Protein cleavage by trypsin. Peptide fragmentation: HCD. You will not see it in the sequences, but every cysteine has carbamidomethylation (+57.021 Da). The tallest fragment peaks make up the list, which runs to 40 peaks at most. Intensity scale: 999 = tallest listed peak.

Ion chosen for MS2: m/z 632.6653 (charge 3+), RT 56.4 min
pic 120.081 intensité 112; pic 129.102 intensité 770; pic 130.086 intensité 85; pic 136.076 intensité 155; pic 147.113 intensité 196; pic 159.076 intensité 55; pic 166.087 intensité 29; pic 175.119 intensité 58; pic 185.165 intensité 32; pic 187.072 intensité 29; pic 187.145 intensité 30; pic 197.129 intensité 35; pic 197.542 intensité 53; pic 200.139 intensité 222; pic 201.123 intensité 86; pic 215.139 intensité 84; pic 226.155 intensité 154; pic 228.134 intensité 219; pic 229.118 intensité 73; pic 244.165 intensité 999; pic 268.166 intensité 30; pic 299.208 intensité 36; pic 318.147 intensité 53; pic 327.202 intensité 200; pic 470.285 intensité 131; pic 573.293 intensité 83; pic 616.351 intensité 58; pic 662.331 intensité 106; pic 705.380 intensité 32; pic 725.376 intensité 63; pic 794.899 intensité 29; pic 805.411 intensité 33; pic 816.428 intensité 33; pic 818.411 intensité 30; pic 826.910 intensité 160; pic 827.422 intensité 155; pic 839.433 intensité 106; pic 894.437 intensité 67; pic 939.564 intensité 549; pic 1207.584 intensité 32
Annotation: 147.113 [y1 +K] | 244.165 [y2 +P] | 200.139 [b2 +AK] | 299.208 [b3 +V] | 616.351 [b6 +M[Oxidation]AV] | 894.437 [b8 +YN[Deamidated]] | 662.331 [b12++] | 826.910 [b15++ +ITD] | 129.102 [y1-H2O] | 130.086 [y1-NH3] | 226.155 [y2-H2O] | 318.147 [internal VM[Oxidation]A] | 136.076 [immonium Y]
Best hit: AKVM[Oxidation]AVYN[Deamidated]SVKDITDPK
How sure: fairly high
PTMs: oxidation on M4 and deamidation on N8 | Chemical formula: C83H138N20O28S | Monoisotopic mass: 1894.9710 Da | Precursor error: +1.6 ppm | Matched intensity: 56% | Backbone bonds with an ion: 7 of 16 | Neutral mass: 1894.974 Da